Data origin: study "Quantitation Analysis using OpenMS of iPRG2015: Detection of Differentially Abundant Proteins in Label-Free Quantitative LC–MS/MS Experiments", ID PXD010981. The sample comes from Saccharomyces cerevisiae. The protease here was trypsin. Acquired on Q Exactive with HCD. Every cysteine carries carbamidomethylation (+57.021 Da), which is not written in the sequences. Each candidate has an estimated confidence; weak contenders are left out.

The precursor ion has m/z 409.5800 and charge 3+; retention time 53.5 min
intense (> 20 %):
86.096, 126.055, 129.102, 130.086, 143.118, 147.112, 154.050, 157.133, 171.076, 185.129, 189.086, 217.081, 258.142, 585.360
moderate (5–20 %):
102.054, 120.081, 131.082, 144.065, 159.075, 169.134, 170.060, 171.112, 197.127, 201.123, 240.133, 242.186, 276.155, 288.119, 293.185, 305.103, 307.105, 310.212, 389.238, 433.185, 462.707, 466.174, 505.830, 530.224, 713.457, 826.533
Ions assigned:
- 147.112: y1
- 276.155: y2
- 389.238: y3
- 585.360: y5
- 293.185: y5++
- 713.457: y6
- 826.533: y7
- 505.830: y9++
- 217.081: b2
- 288.119: b3
- 129.102: y1-H2O
- 130.086: y1-NH3
- 258.142: y2-H2O
- 189.086: a2
- 157.133: internal-AI-CO
- 169.134: internal-PV-CO
- 185.129: internal-AI
- 197.127: internal-PV
- 242.186: internal-LK
- 310.212: internal-PVI
- 86.096: imm L/I
- 102.054: imm E
Proposed peptide: SEAILKPVIEK - high, 90%
Formula: C56H99N13O17
Calculated mass: 1225.7282 Da
Matched intensity: 73%
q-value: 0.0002
Protein: Midasin (MDN1, Q12019)
Taxon: Saccharomyces cerevisiae
Measured neutral mass: 1225.718 Da
Residues the ladder does not order: S1-E2, P7-V8